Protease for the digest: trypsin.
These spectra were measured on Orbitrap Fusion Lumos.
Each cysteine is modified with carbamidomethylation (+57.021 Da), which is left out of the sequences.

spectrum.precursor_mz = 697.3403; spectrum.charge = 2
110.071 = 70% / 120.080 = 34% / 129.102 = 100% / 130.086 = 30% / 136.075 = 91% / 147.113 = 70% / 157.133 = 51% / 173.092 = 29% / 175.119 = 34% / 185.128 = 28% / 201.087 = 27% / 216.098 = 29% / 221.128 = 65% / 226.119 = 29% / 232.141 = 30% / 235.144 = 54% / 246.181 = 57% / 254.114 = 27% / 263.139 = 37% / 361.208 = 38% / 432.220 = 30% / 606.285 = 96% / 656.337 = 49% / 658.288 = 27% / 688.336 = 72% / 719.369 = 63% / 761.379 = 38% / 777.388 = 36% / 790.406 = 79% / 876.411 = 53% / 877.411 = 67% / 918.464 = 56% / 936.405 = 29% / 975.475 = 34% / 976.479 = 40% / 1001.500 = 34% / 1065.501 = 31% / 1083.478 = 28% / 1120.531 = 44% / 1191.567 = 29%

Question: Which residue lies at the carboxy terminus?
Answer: Arginine, R.

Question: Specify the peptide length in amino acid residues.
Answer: Its length is 12 residues.

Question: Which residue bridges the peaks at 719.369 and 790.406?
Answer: A residue mass of 71.037, that of alanine (A), matches the observed gap of 71.037.

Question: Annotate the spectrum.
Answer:
m/z 175.12: y1
m/z 216.10: b2
m/z 606.29: y5
m/z 658.29: b6-NH3
m/z 688.34: parent-H2O++
m/z 719.37: y6
m/z 790.41: y7
m/z 918.46: y8
m/z 1001.50: y9-CH4SO
m/z 1065.50: y9

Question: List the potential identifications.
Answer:
  QSIM(+15.99)QAISEQSR [99%]

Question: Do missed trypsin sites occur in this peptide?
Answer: Zero missed sites.

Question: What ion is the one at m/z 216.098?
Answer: Peak at m/z 216.098, assigned b2: the first 2 residues (QS), charge 1+.

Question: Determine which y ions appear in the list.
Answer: y1, y5, y6, y7, y8 and y9.

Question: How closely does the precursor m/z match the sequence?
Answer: The calculated value is m/z 697.3406, and the resulting error is -0.5 ppm.